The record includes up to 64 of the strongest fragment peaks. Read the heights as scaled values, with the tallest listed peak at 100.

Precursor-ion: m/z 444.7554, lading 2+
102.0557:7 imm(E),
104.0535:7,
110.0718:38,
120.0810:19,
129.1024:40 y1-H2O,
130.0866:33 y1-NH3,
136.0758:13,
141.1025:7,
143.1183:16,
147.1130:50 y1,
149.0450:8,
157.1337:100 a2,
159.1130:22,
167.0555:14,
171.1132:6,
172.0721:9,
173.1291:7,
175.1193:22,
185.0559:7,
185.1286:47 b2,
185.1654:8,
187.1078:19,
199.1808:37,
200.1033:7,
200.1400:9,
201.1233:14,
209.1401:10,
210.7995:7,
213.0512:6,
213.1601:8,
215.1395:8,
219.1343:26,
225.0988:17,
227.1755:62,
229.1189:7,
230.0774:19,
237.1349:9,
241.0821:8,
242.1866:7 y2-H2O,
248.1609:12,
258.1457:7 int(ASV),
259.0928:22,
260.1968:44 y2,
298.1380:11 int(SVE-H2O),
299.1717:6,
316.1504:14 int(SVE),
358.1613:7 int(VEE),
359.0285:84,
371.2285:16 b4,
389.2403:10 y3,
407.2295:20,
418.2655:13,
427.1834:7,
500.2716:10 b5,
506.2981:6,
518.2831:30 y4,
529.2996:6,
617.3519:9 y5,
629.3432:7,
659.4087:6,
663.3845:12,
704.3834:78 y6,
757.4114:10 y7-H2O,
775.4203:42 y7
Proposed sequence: LASVEELK, 99%
Modifications: none | Molecular formula: C39H69N9O14 | Backbone bonds with an ion: 7 of 7 | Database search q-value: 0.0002 | Source protein: Pyruvate dehydrogenase E1 component subunit alpha, somatic form, mitochondrial (PDHA1, P08559) | Protein positions: 329-336 | Species: Homo sapiens | Neutral mass: 887.496 Da | Cleavage: one end was not made by the enzyme

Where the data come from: Species sampled: Homo sapiens. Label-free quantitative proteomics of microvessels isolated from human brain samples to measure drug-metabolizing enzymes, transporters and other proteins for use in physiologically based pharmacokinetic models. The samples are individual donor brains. Recorded for this sample: material: brain microvessels; extract: tryptic peptides (FASP). Protease: trypsin. Data were collected with HCD fragmentation on Q Exactive HF.